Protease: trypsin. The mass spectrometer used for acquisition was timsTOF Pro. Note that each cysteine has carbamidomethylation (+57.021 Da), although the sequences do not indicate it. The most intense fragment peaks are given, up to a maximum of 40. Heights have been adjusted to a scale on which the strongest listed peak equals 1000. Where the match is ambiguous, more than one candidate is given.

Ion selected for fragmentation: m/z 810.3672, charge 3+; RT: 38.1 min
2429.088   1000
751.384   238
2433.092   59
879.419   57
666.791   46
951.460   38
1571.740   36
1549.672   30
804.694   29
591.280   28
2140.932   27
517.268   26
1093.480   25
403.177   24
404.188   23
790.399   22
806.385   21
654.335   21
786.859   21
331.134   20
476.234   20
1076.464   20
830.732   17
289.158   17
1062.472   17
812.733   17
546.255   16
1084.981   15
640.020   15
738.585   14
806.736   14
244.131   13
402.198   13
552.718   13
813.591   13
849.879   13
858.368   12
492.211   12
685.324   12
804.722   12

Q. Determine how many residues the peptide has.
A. 20 residues long.

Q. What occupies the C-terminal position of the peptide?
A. Arginine, R.

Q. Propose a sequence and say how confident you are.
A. DKGEQNWGFWTEAEPHLDNR 99%

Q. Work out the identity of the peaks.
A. 289.158 (y2), 404.188 (y3), 517.268 (y4), 654.335 (y5), 751.384 (y6), 951.460 (y8), 476.234 (y8^2), 591.280 (y10^2), 1571.740 (y13), 879.419 (y14^2), 1093.480 (y18^2), 244.131 (b2), 858.368 (b7), 1062.472 (b9), 1549.672 (b13), 2140.932 (b18), 1084.981 (y18-17^2), 666.791 (b11-17^2), 804.694 (precursor-17^3), 2429.088 (precursor)

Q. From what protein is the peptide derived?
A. Choline dehydrogenase (CCNA_02725, A0A0H3CBD0), residues 58 to 77.